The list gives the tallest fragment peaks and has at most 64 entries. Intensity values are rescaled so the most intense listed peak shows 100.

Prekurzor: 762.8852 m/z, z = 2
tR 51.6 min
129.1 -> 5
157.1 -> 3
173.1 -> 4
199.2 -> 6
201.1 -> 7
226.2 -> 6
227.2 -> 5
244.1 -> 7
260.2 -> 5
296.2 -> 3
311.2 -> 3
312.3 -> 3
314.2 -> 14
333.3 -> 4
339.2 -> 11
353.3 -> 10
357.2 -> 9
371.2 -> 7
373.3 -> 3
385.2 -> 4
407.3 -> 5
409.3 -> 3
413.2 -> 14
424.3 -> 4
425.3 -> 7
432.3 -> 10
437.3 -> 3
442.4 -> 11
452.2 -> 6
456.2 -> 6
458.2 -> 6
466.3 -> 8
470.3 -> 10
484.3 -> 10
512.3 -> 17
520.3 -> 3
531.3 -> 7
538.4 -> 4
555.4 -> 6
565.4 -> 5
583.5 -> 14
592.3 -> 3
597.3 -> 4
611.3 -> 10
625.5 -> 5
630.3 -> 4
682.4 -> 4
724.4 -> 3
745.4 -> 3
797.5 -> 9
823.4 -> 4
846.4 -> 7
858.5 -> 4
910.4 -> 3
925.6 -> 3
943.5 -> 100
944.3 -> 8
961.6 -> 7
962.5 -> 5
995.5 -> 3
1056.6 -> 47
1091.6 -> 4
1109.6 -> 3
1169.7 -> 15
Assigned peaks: [(520.3, "y5"), (371.2, "b3 +KLE"), (484.3, "b4 +L"), (583.5, "b5 +V"), (858.5, "b8 +GSM"), (201.1, "y2-H2O"), (373.3, "y4-H2O"), (353.3, "b3-H2O"), (466.3, "b4-H2O"), (565.4, "b5-H2O"), (456.2, "a4"), (555.4, "a5")]
Best candidate: KLELVGSMFEDGSL (90%)
Mods: none
Elemental formula: C67H109N15O23S
Theoretical neutral mass: 1523.7541 Da
Explained intensity: 15%
Backbone bonds with an ion: 5 of 13
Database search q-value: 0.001
Precursor neutral mass: 1523.756 Da
Order taken from the database: K1-E3, G6-M8, E10-L14

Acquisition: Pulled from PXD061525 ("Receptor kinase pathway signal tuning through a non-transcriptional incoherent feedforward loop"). The analysed material came from Arabidopsis thaliana. Sample conditions: treatment: CLE45 peptide; material: roots; dose: 20 nM; time: 3 h treatment; extract: anti-GFP immunoprecipitate, gel lane 15-250 kDa. enzyme=trypsin. Run on Orbitrap Fusion. Fragment m/z values are accurate only to about 0.5.